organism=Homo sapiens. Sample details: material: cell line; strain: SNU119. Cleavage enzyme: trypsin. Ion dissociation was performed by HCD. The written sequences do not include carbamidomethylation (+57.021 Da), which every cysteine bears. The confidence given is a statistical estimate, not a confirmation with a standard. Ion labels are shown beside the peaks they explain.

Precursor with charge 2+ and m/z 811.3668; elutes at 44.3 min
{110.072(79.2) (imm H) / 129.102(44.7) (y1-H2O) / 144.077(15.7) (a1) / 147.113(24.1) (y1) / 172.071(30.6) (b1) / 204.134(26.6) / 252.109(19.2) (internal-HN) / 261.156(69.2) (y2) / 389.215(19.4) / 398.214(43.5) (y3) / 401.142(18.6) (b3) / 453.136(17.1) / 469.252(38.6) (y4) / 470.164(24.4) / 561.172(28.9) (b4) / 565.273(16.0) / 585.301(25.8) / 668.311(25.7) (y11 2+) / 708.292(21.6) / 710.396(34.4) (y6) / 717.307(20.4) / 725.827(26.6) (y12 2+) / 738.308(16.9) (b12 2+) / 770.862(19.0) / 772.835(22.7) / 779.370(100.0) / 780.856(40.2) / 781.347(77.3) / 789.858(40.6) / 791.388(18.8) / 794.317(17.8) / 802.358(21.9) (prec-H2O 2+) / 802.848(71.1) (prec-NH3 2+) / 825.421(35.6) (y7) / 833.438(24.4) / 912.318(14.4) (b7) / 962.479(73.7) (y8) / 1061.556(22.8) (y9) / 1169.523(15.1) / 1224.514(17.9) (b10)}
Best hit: [Carbamyl]-QDNCVHDLQAHNK
How sure: very high, 99%
Close rivals: none
Modified residues: carbamylation on the N-terminus | Formula: C64H100N24O24S | Calculated monoisotopic mass: 1620.7063 Da | Precursor mass error: +7.9 ppm | Taxon: Homo sapiens | Precursor neutral mass: 1620.719 Da | Order not shown by the fragments: L8-Q9